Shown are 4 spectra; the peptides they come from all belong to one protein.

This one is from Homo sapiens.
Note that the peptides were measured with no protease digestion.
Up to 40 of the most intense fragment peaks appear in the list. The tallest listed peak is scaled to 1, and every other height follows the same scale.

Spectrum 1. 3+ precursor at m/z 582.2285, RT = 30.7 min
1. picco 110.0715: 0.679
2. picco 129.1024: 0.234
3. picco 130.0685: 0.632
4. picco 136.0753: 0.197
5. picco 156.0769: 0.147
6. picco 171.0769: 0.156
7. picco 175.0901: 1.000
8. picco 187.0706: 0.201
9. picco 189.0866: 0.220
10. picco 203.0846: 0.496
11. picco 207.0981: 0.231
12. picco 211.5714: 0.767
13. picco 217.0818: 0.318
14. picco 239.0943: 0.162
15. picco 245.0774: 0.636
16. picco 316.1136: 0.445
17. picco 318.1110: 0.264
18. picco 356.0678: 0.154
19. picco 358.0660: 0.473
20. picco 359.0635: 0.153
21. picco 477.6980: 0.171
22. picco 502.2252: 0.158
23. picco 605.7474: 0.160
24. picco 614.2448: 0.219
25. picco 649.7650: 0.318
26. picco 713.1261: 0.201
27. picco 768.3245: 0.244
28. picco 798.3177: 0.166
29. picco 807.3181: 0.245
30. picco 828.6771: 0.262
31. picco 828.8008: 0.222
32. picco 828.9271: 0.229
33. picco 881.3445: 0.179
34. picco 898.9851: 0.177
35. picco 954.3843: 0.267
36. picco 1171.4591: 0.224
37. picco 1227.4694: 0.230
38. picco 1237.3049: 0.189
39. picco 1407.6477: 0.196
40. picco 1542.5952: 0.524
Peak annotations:
207.0981,y2 +ST
502.2252,y5 +GTH
768.3245,y7 +HE
954.3843,y9 +AD
477.6980,y9^2
614.2448,y12^2 +GSE
649.7650,y13^2 +A
1542.5952,y15 +DE
807.3181,y16^2 +A
203.0846,b2 +MA
318.1110,b3 +D
189.0866,y2-H2O
798.3177,y16-H2O^2
175.0901,a2
187.0706,internal AD
217.0818,internal SE
245.0774,internal DE
316.1136,internal ADE
110.0715,immonium H
Matches:
  MADEAGSEADHEGTHST (secure)

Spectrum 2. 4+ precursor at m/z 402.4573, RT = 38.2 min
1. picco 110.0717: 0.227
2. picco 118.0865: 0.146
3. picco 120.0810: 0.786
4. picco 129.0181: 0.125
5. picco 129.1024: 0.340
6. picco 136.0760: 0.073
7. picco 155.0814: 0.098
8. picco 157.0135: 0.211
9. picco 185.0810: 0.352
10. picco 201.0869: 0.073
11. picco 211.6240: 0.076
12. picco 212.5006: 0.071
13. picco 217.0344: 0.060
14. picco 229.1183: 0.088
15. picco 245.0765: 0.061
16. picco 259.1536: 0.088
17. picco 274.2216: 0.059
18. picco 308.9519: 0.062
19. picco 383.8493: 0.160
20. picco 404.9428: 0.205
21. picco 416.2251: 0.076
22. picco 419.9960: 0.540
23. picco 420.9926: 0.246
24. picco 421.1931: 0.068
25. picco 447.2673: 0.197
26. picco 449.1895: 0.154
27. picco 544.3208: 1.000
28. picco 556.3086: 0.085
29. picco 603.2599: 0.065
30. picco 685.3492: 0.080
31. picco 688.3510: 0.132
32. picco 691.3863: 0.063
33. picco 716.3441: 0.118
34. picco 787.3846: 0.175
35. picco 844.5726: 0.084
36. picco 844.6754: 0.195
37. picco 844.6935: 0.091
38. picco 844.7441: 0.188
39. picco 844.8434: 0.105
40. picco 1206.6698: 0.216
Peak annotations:
447.2673,y4
544.3208,y5 +P
691.3863,y6 +F
449.1895,b4
603.2599,b6 +PG
716.3441,b7 +I
787.3846,b8 +A
129.1024,y1-H2O
421.1931,a4
688.3510,a7
110.0717,immonium H
120.0810,immonium F
Matches:
  SSHHPGIAEFPSRGK (secure)

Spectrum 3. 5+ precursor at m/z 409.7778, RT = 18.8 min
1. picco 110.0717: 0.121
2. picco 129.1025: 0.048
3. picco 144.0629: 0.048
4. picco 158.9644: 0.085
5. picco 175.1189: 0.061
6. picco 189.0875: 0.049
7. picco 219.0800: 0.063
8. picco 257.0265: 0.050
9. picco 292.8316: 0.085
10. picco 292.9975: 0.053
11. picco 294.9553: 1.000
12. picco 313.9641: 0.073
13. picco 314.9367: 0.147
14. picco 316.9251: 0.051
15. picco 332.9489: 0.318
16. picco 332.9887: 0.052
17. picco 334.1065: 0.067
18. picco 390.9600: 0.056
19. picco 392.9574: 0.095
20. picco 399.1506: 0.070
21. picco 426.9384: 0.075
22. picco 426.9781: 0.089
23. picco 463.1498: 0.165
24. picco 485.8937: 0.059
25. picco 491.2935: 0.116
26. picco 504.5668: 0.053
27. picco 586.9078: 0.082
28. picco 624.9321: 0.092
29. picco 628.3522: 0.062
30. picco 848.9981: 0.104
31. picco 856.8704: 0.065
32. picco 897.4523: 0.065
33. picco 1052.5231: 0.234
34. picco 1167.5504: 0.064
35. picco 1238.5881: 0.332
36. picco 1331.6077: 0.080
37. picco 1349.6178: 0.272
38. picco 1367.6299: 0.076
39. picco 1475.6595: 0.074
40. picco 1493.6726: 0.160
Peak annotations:
175.1189,y1 +R
491.2935,y4 +STK
628.3522,y5 +H
1052.5231,y9
1167.5504,y10 +D
1238.5881,y11 +A
1367.6299,y12 +E
504.5668,y14^3 +GS
219.0800,b2 +M(ox)A
334.1065,b3 +D
463.1498,b4 +E
897.4523,y8-H2O
1349.6178,y12-H2O
1493.6726,y14-H2O
399.1506,b4-CH4SO
110.0717,immonium H
Matches:
  M(ox)ADEAGSEADHEGTHSTKR (secure)

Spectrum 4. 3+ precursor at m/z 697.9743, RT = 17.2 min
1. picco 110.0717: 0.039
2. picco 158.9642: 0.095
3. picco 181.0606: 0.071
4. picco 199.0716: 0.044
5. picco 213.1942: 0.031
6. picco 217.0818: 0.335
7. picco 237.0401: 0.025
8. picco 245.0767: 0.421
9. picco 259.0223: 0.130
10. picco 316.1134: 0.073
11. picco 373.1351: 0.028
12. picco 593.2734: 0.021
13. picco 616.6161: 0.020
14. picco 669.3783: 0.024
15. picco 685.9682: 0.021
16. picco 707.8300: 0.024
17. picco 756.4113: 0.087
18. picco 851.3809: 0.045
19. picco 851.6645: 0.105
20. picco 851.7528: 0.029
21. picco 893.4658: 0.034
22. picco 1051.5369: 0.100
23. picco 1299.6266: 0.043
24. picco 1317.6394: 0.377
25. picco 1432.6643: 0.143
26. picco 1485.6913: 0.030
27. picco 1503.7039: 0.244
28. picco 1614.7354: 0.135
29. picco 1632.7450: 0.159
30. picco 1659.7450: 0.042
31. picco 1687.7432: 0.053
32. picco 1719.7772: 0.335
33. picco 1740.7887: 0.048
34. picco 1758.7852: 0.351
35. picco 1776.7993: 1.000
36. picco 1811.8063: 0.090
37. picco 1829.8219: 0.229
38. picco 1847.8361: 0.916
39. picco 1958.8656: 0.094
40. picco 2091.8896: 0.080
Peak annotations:
669.3783,y6
756.4113,y7 +S
893.4658,y8 +H
1051.5369,y10 +GT
1317.6394,y12 +HE
1432.6643,y13 +D
1503.7039,y14 +A
1632.7450,y15 +E
1719.7772,y16 +S
1776.7993,y17 +G
1847.8361,y18 +A
616.6161,y18^3
245.0767,b2 +DE
316.1134,b3 +A
373.1351,b4 +G
1299.6266,y12-H2O
707.8300,y13-H2O^2
1485.6913,y14-H2O
1614.7354,y15-H2O
851.3809,y16-H2O^2
1758.7852,y17-H2O
1829.8219,y18-H2O
1958.8656,y19-H2O
217.0818,a2
110.0717,immonium H
Matches:
  DEAGSEADHEGTHSTKRGHA (secure)

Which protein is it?
Fibrinogen alpha chain (FGA, P02671).

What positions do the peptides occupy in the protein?
SSHHPGIAEFPSRGK (561-575), MADEAGSEADHEGTHST (603-619), MADEAGSEADHEGTHSTKR (603-621), DEAGSEADHEGTHSTKRGHA (605-624).

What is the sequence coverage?
4% of the protein: 37 of 866 residues.